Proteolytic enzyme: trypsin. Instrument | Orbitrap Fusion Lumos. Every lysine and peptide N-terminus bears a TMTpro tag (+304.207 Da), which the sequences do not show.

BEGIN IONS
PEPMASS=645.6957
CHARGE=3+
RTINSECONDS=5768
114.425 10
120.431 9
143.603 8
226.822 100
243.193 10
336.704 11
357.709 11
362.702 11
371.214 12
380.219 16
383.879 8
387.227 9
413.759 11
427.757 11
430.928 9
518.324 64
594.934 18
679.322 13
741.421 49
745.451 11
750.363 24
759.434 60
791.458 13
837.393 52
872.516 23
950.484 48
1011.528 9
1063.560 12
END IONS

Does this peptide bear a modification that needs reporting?
None to report.

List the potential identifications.
VNPGSIILSAEMMLR [high]

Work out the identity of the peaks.
518.324 [b2]; 679.322 [y5]; 741.421 [b5-H2O]; 750.363 [y6]; 759.434 [b5]; 837.393 [y7]; 872.516 [b6]; 950.484 [y8]; 1063.560 [y9]

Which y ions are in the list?
y5, y6, y7, y8 and y9.

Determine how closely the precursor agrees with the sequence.
m/z (calc) = 645.6957; error = -0.1 ppm.

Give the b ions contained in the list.
b2, b5 and b6.